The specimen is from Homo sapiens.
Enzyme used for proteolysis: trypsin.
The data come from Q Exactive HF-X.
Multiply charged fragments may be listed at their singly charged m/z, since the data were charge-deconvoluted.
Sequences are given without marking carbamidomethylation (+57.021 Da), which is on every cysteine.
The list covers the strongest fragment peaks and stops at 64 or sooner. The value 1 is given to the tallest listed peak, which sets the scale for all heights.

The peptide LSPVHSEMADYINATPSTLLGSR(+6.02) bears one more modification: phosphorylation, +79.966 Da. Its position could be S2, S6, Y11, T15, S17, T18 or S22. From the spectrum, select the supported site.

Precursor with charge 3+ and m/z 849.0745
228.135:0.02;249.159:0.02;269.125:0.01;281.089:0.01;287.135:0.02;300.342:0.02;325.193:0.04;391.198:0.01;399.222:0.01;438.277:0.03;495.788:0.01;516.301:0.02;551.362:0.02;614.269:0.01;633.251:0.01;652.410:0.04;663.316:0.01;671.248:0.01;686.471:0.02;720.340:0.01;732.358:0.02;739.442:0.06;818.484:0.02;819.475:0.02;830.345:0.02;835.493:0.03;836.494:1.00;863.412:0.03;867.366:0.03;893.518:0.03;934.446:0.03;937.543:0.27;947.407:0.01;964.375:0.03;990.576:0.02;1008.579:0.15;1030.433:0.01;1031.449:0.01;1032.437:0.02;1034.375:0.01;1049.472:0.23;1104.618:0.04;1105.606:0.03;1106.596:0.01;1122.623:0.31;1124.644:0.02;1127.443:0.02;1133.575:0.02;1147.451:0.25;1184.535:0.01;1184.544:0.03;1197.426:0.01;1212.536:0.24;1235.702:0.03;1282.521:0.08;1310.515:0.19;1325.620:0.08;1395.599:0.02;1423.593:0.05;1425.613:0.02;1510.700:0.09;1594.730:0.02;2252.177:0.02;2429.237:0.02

On the basis of b(2) at 281.089 and b(5) at 614.269, the site that fits is S2, not S6. b(2) at 281.089, b(7) at 830.345 and b(10) at 1147.451 will fit S2 but will not fit Y11. The signal assigned to y(9) at 937.543, y(11) at 1122.623 and b(10) at 1147.451 is compatible with S2 and not with T15. LS(+79.97)PVHSEMADYINATPSTLLGSR(+6.02), modified at S2.

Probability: 99%
Explained peaks:
ion	m/z
internal IN	228.14
internal NAT-H2O	269.13
b(2)	281.09
internal NAT	287.14
y(3)	325.19
internal YIN	391.20
internal PSTL	399.22
y(4)	438.28
y(10)-H2O++	495.79
y(5)	551.36
b(5)	614.27
y(6)	652.41
b(12)-H3PO4++	663.32
b(13)-H3PO4++	720.34
y(7)	739.44
y(8)-H2O	818.48
y(8)-NH3	819.48
b(7)	830.35
y(8)	836.49
b(8)-H3PO4	863.41
b(9)-H3PO4	934.45
y(9)	937.54
b(17)++	947.41
y(10)-H2O	990.58
y(10)	1008.58
b(10)-H3PO4	1049.47
y(11)-H2O	1104.62
y(11)-NH3	1105.61
y(11)	1122.62
b(10)	1147.45
b(11)-H3PO4	1212.54
y(12)	1235.70
a(11)	1282.52
b(11)	1310.52
b(12)-H3PO4	1325.62
a(12)	1395.60
b(12)	1423.59
b(14)-H3PO4	1510.70